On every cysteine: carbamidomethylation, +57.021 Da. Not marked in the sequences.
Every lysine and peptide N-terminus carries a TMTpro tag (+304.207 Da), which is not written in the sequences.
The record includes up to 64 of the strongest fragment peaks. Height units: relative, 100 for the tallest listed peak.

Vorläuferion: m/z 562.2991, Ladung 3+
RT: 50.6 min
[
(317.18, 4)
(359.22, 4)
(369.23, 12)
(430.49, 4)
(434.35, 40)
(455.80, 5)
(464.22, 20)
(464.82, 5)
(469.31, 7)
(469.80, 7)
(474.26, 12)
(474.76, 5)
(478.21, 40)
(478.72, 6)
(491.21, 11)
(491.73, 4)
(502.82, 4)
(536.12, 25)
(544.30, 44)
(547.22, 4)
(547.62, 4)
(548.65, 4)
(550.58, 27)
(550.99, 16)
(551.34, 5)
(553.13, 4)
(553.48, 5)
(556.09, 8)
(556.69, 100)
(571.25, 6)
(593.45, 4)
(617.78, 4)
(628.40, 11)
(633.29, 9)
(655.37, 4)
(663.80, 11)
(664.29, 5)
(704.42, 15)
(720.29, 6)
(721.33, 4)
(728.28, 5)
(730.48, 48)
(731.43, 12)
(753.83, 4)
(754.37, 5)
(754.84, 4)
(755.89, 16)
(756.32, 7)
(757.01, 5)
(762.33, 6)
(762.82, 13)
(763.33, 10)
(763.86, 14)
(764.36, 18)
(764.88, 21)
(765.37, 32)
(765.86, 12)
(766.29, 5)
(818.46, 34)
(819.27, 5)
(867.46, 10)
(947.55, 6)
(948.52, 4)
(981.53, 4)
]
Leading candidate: EQAANHWNAIAR
Estimated confidence: confident, 99%
Elemental formula: C67[13C]7H114N22[15N]2O21; Theoretical neutral mass: 1683.8766 Da; Intensity explained: 51%; Bonds covered: 8 of 11; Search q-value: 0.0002; Source protein: Uncharacterized protein (KY5_3558c, A0A291QAN4); Measured neutral mass: 1683.875 Da; Order taken from the database: E1-A3, I10-A11
Peak annotations: 556.69 p-H2O³⁺, 730.48 y6, 544.30 y5, 478.21 b6²⁺, 434.35 y7²⁺ or b1, 818.46 b5, 755.89 b11²⁺, 704.42 b4, 731.43 y6 M+1, 628.40 b8²⁺, 663.80 b9²⁺, 491.21 y8²⁺, 867.46 y7, 633.29 b3, 819.27 b5 M+1, 981.53 y8, 359.22 y3

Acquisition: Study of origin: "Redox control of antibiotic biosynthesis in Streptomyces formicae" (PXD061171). Biological source: Streptomyces formicae. The sample: material: whole-cell biomass; medium: SFM agar; time: 5 days growth. Proteolytic enzyme: trypsin. Instrument: Orbitrap Eclipse (fragmentation by CID). Fragment m/z values are accurate only to about 0.5.